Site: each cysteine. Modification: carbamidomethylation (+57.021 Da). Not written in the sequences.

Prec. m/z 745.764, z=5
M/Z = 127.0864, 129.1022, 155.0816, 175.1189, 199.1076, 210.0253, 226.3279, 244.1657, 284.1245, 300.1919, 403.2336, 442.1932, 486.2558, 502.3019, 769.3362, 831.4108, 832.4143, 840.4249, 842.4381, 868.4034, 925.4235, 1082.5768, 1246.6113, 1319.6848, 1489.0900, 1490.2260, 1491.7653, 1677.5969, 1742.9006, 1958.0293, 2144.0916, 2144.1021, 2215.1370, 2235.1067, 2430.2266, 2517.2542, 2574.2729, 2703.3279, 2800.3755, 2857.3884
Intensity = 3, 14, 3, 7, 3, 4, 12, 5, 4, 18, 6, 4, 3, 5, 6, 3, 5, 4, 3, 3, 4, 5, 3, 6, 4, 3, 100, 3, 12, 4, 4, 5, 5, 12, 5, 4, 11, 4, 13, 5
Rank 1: EPTPSEQVGPEGSGSAAGESKPVLTEEERQEQTKR - fairly high, 90%
Elemental formula: C153H250N46O62
Monoisotopic mass: 3723.7824 Da
Cleavages seen: 12 of 34
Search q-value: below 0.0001
Observed mass: 3723.784 Da
Ion assignments: 175.12: y1, 1742.90: y14, 1958.03: y16, 2144.09: y18, 2215.14: y19, 2430.23: y22, 2517.25: y23, 2574.27: y24, 2703.33: y25, 2800.38: y26, 2857.39: y27, 769.34: b7, 868.40: b8, 925.42: b9, 199.11: a2, 284.12: int GPE, 442.19: int PSEQ

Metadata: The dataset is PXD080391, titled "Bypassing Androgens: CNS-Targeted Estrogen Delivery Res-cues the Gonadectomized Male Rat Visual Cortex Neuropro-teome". Organism: Rattus norvegicus. Experimental condition: strain: Brown Norway; material: visual cortex. The protein sample was treated with trypsin for digestion. MS/MS acquired on Orbitrap Exploris 480.